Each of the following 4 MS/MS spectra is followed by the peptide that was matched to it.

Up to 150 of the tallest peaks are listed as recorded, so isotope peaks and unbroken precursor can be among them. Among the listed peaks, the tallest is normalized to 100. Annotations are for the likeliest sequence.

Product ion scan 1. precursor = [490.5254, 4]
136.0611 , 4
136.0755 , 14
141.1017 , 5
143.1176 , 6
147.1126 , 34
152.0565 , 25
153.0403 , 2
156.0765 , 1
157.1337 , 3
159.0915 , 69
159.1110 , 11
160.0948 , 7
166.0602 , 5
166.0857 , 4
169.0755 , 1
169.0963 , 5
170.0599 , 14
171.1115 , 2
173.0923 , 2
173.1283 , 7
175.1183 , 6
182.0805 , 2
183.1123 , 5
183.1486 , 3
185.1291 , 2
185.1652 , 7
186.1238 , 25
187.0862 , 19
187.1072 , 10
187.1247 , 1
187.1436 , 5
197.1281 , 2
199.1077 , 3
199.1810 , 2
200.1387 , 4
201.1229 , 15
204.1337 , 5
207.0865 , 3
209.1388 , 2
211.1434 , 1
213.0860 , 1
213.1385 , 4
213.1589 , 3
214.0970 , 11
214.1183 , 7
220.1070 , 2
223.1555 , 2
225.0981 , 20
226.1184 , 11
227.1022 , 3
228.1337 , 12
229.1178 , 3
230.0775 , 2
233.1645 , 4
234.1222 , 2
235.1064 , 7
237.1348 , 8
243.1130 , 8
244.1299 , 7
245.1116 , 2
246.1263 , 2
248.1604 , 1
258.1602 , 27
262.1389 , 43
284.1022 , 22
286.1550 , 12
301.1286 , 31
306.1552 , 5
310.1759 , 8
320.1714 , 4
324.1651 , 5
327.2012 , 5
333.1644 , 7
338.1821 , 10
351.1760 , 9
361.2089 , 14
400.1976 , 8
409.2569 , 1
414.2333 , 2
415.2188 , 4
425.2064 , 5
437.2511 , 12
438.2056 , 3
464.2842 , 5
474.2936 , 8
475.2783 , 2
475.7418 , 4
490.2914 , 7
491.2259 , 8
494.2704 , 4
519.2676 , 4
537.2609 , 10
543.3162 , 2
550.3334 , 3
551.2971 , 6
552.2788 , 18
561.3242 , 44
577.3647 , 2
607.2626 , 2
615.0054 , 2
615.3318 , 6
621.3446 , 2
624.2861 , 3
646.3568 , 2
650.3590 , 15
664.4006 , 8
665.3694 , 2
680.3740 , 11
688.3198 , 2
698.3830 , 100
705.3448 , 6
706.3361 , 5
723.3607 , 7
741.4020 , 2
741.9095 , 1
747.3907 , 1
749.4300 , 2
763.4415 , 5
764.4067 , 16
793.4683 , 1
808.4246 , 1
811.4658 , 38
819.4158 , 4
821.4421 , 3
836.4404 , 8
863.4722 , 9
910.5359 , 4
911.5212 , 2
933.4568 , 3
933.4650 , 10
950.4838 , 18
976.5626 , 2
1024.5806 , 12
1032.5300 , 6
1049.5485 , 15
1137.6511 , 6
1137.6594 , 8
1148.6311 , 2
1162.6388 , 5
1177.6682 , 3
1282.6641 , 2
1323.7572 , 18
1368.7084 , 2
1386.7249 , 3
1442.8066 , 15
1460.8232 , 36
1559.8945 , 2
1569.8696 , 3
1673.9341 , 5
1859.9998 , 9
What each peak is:
* 147.1126 = y1
* 159.0915 = imm. W
* 159.1110 = internal SV-28
* 160.0948 = imm. W+i
* 169.0963 = internal SV-18
* 173.1283 = internal SL-28
* 183.1123 = internal SL-18
* 185.1652 = internal VL-28
* 186.1238 = internal NV-28
* 187.1072 = internal SV
* 187.1247 = internal NV-28+i
* 200.1387 = internal LN-28
* 201.1229 = internal SL
* 207.0865 = internal HS-18
* 209.1388 = internal VH-28
* 213.1589 = internal VL
* 214.1183 = internal NV
* 225.0981 = internal HS
* 228.1337 = internal LN
* 237.1348 = internal VH
* 244.1299 = y2-18
* 245.1116 = y2-17
* 258.1602 = a2
* 262.1389 = y2
* 286.1550 = b2
* 301.1286 = internal WN
* 306.1552 = internal VHS-18
* 320.1714 = internal LHS-18
* 324.1651 = internal VHS
* 327.2012 = internal VLN
* 338.1821 = internal LHS
* 351.1760 = internal NVH
* 361.2089 = y3
* 400.1976 = b3
* 414.2333 = internal SVLN
* 415.2188 = internal SLVD
* 437.2511 = internal HSVL
* 474.2936 = y4
* 537.2609 = internal WNVH
* 543.3162 = y5-18
* 561.3242 = y5
* 680.3740 = y6-18
* 698.3830 = y6
* 705.3448 = b6-18
* 706.3361 = b6-17
* 723.3607 = b6
* 811.4658 = y7
* 910.5359 = y8
* 1024.5806 = y9
* 1032.5300 = b9-17
* 1049.5485 = b9
* 1137.6594 = y10
* 1148.6311 = b10
* 1323.7572 = y12
* 1442.8066 = y13-18
* 1460.8232 = y13
* 1559.8945 = y14
* 1673.9341 = y15
* 1859.9998 = y16
ID: VWNVHSVLNVLHSLVDK, 0.99
Bonds covered: 16 of 16; Order not shown by the fragments: none

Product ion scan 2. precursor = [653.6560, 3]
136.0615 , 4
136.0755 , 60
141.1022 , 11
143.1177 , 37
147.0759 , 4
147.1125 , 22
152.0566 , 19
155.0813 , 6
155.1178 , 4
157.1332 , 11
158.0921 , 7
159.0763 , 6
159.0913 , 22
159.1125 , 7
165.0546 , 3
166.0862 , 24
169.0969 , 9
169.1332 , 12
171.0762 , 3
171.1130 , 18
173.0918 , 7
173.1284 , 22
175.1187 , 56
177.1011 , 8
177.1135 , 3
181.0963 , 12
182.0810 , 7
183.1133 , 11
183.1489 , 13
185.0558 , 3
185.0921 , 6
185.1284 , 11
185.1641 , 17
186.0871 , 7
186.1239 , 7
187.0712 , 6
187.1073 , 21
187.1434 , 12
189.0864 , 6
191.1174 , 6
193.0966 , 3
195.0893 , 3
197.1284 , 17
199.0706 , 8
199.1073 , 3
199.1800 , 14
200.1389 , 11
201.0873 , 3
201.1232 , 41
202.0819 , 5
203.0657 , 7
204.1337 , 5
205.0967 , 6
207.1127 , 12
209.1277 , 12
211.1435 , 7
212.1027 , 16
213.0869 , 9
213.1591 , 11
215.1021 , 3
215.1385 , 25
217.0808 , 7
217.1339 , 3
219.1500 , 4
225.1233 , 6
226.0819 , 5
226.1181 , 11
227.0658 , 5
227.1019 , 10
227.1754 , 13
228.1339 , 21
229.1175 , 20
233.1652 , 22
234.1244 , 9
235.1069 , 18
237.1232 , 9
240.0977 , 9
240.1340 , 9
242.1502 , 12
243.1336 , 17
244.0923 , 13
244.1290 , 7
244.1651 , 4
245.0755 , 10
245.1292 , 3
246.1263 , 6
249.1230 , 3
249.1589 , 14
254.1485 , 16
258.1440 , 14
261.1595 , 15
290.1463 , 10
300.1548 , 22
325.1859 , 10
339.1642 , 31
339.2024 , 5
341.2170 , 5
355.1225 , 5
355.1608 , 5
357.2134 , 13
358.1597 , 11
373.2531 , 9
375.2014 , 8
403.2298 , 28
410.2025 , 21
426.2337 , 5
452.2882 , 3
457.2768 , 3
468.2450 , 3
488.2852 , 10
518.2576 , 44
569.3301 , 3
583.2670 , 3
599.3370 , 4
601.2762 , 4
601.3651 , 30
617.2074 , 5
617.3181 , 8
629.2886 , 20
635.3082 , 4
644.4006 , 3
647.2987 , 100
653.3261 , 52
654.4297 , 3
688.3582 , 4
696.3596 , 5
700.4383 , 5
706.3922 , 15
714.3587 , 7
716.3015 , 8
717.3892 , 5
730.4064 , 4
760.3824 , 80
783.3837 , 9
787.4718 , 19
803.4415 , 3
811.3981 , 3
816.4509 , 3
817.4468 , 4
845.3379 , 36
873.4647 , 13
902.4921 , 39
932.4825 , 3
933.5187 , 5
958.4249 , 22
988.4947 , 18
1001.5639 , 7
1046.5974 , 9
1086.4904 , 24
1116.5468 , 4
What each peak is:
* 158.0921 = y1-17
* 173.1284 = a2
* 175.1187 = y1
* 183.1133 = b2-18
* 201.1232 = b2
* 226.1181 = internal SVG-18
* 244.1290 = internal SVG
* 290.1463 = y2
* 300.1548 = internal GLE
* 339.2024 = b4-18
* 357.2134 = b4
* 358.1597 = internal LED
* 403.2298 = y3
* 452.2882 = b5-18
* 518.2576 = y4
* 599.3370 = b6
* 629.2886 = y5-18
* 647.2987 = y5
* 696.3596 = b7-18
* 760.3824 = y6
* 873.4647 = y7
* 988.4947 = y8
* 1086.4904 = b10
* 1116.5468 = y9
ID: LSVGLEDEQDLLEDLDR, 0.98
Bonds covered: 12 of 16; Order not shown by the fragments: L1-S2, V3-G4, L5-E6, D7-E8

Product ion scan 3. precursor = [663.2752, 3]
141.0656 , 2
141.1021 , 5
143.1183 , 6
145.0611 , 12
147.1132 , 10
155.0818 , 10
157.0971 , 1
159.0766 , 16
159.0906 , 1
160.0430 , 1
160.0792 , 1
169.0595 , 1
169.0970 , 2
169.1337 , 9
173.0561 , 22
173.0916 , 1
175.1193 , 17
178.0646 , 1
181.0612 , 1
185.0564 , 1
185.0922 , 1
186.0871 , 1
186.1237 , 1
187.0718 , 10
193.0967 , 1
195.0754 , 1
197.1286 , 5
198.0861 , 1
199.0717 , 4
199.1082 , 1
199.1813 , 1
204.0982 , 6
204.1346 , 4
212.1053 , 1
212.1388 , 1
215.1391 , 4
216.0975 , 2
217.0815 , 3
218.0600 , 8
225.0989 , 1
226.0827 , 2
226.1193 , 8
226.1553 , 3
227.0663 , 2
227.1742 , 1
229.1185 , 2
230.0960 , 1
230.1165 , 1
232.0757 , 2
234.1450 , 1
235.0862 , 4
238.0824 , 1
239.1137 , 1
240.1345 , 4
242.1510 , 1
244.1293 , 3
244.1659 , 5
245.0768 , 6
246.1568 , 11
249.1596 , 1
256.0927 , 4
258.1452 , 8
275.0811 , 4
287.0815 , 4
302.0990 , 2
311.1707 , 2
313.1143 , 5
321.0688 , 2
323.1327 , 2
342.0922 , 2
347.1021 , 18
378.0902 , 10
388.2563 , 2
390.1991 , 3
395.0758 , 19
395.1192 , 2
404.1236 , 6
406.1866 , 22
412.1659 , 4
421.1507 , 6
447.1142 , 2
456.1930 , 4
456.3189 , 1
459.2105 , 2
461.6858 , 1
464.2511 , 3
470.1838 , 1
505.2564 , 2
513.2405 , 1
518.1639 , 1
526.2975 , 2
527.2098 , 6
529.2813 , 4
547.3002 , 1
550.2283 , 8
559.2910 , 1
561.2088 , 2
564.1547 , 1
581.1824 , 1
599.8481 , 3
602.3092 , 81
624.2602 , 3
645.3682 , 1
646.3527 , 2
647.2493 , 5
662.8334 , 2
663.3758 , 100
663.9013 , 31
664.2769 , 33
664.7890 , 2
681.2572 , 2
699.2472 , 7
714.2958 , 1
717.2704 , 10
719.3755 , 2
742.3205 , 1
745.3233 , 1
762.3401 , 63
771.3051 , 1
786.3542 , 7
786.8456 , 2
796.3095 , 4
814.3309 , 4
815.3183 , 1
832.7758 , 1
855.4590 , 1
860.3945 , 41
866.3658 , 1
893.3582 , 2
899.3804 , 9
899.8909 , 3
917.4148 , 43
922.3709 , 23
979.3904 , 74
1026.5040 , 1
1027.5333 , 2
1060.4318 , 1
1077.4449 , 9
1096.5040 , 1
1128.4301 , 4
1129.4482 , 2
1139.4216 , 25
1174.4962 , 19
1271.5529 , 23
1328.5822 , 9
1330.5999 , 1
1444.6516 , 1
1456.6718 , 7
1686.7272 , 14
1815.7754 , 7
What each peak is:
* 145.0611 = a2
* 147.1132 = y1
* 173.0561 = b2
* 258.1452 = y2-18
* 302.0990 = b3
* 311.1707 = internal PVN
* 390.1991 = y3
* 404.1236 = internal C[+57.0215]NE
* 412.1659 = internal GPPC[+57.0215]
* 456.1930 = b9^2
* 459.2105 = y8^2
* 518.1639 = internal NC[+57.0215]NE
* 550.2283 = y4
* 647.2493 = y5-17
* 717.2704 = b7
* 745.3233 = y6-18
* 786.3542 = y14^2
* 796.3095 = b8-18
* 814.3309 = b8
* 860.3945 = y7
* 893.3582 = b9-18
* 899.3804 = y16-18^2
* 917.4148 = y8
* 1060.4318 = y9-17
* 1077.4449 = y9
* 1128.4301 = b11
* 1174.4962 = y10
* 1271.5529 = y11
* 1328.5822 = y12
* 1456.6718 = y13
* 1686.7272 = y15
* 1815.7754 = y16
ID: GDEDDKGPPC[+57.0215]GPVNC[+57.0215]NEK, 0.99
Bonds covered: 13 of 17; Order not shown by the fragments: G1-D2, P12-N14, N16-E17

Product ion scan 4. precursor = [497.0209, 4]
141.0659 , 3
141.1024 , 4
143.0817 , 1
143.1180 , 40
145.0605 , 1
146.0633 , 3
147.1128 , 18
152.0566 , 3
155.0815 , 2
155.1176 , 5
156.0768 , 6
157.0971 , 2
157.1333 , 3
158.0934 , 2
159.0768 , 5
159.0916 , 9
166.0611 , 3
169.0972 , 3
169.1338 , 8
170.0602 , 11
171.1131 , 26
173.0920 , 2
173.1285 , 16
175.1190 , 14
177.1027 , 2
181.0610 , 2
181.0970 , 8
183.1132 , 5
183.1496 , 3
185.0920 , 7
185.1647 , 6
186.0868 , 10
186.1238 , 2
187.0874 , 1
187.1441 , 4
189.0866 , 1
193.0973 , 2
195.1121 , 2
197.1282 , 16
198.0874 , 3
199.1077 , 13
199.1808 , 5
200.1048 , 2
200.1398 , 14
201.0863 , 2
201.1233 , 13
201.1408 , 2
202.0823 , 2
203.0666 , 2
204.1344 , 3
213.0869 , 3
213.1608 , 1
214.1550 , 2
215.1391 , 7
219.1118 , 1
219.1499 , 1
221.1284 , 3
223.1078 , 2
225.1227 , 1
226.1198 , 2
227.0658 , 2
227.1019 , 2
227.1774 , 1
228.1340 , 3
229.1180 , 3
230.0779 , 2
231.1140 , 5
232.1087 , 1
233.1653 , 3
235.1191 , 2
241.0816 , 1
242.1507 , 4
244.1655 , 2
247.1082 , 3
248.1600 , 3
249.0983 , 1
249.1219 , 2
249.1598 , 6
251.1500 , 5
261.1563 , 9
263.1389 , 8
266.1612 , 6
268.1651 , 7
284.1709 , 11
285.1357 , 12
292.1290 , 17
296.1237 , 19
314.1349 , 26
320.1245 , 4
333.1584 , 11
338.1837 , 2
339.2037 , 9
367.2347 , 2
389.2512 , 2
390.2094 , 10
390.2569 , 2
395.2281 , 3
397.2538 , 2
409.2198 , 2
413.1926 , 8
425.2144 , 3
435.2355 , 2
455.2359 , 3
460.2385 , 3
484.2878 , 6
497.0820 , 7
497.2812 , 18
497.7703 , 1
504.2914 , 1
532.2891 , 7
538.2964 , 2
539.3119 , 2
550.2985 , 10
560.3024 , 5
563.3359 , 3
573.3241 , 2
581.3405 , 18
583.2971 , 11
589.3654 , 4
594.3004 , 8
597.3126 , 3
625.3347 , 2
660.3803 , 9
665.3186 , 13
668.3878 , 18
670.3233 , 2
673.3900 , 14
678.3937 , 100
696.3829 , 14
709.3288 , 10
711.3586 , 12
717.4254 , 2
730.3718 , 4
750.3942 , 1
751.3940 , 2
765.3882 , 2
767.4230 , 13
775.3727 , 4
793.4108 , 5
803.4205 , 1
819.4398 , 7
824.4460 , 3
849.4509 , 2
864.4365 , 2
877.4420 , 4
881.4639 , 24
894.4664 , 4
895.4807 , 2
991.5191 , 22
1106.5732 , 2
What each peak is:
* 143.1180 = a2
* 147.1128 = y1
* 171.1131 = b2
* 266.1612 = y2-18
* 284.1709 = y2
* 296.1237 = internal PTD-18
* 314.1349 = internal PTD
* 338.1837 = internal SIH
* 395.2281 = internal PPSI
* 397.2538 = y3
* 413.1926 = internal FHQ
* 435.2355 = internal PSIH
* 455.2359 = b4
* 484.2878 = y4
* 532.2891 = internal PPSIH
* 563.3359 = y5-18
* 581.3405 = y5
* 583.2971 = b5
* 660.3803 = y6-18
* 668.3878 = a6
* 678.3937 = y6
* 696.3829 = b6
* 750.3942 = b7-17
* 751.3940 = b14^2
* 767.4230 = b7
* 864.4365 = b8-17
* 877.4420 = y8-17
* 881.4639 = b8
* 894.4664 = y8
* 991.5191 = y9
ID: AVFHQLANLPTDPPSIHK, 0.99
Bonds covered: 14 of 17; Order not shown by the fragments: A1-V2, F3-H4, T11-D12

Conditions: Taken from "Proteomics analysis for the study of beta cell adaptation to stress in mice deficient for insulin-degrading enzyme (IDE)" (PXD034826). The analysed material came from Mus musculus. Islets (~100 per mouse) lysed in RIPA, ethanol-precipitated, reduced/alkylated (TCEP/CAA), trypsin digested; nanoLC on 50 cm C18 column, 180 min gradient, Q Exactive Plus, top-10 data-dependent HCD, triplicate injections. Proteins were cut into peptides with trypsin. Peaks come from MaxQuant's processed lists, in which most multiply charged fragments are given as 1+.